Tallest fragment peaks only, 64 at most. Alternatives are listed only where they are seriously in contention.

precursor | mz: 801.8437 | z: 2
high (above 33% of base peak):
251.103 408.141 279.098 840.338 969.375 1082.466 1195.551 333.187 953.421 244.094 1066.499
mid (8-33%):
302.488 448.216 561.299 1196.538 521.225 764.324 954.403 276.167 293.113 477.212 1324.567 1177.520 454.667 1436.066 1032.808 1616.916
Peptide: DYELLC(+305.07)LDGTR
Posterior probability: 90%
Mods: glutathionylation on C6
Monoisotopic mass: 1601.6702 Da
Error: +1.7 ppm
Share of listed intensity explained: 63%
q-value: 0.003
Species: Homo sapiens
Ions assigned: 251.103 -> a_2, 276.167 -> y_2, 279.098 -> b_2, 293.113 -> int(YE), 333.187 -> y_3, 408.141 -> b_3, 448.216 -> y_4, 521.225 -> b_4, 561.299 -> y_5, 969.375 -> y_6, 1082.466 -> y_7, 1195.551 -> y_8

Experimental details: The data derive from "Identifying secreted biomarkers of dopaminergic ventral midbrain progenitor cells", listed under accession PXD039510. The analysed material came from Homo sapiens. Experimental condition: method: label-free LC-MS/MS, Q Exactive HF-X. Proteins were proteolysed with trypsin. Dissociation method: HCD.